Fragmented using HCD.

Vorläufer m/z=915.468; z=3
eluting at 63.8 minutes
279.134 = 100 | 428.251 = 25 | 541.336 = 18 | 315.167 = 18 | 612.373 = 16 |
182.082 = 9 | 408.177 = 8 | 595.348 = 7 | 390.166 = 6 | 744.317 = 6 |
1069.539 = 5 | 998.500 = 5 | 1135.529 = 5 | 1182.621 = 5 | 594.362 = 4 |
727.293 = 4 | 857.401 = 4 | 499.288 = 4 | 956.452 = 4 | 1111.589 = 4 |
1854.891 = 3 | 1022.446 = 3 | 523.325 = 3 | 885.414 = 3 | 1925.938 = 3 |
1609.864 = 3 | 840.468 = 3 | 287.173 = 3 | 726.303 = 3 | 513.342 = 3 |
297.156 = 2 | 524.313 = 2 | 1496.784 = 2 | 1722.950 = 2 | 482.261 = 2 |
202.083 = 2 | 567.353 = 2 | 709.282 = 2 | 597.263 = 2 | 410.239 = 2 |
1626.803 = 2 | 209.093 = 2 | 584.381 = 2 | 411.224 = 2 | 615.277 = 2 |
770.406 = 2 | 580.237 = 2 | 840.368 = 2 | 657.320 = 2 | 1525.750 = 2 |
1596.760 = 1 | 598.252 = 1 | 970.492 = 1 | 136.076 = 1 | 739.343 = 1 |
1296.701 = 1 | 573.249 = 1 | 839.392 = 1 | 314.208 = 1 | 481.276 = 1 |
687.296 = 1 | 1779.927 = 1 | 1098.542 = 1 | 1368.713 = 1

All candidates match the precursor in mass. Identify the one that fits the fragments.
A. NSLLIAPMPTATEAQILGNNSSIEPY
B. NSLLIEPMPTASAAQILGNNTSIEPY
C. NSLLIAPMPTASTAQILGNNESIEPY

C
Ion matches (b and y): 9 for A, 7 for B and 15 for C.

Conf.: 99%
Assigned peaks: 136.076 (imm Y) | 182.082 (y1) | 202.083 (b2) | 279.134 (y2) | 287.173 (a3) | 297.156 (b3-H2O) | 314.208 (int. SLL) | 315.167 (b3) | 390.166 (y3-H2O) | 408.177 (y3) | 410.239 (b4-H2O) | 411.224 (b4-NH3) | 428.251 (b4) | 513.342 (a5) | 523.325 (b5-H2O) | 524.313 (b5-NH3) | 541.336 (b5) | 584.381 (a6) | 594.362 (b6-H2O) | 595.348 (b6-NH3) | 612.373 (b6) | 840.468 (b8) | 1022.446 (y9) | 1135.529 (y10) | 1368.713 (b14) | 1496.784 (b15) | 1609.864 (b16) | 1722.950 (b17)